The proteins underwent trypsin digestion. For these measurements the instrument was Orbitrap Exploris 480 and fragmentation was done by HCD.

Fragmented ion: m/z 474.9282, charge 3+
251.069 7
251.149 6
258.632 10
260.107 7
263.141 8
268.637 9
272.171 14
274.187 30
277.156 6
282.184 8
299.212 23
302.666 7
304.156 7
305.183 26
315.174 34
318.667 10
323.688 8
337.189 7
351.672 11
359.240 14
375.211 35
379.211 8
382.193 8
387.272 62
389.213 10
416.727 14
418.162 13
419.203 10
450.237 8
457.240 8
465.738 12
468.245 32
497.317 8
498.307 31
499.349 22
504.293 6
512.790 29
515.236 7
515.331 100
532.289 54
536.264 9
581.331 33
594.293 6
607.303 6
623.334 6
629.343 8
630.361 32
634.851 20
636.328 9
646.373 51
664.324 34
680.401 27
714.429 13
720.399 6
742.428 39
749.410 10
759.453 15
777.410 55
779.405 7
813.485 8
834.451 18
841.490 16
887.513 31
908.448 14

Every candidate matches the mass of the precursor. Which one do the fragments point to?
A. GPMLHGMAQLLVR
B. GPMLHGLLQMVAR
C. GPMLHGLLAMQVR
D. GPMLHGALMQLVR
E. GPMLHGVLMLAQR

D fits best. b and y ions matched: 7 for A, 6 for B, 7 for C, 15 for D and 5 for E.

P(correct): 0.99
Peak identities:
  251.149 internal-LH
  260.107 internal-MQ
  268.637 b5++
  274.187 y2
  315.174 y5-NH3++
  323.688 y5++
  379.211 internal-LHGA
  382.193 internal-MLH
  387.272 y3
  389.213 b8++
  497.317 y4-H2O
  498.307 y4-NH3
  512.790 y9++
  515.331 y4
  536.264 b5
  607.303 internal-PMLHGA
  629.343 y5-NH3
  634.851 y11++
  636.328 a7
  646.373 y5
  664.324 b7
  742.428 y6-NH3
  749.410 a8
  759.453 y6
  777.410 b8
  887.513 y8
  908.448 b9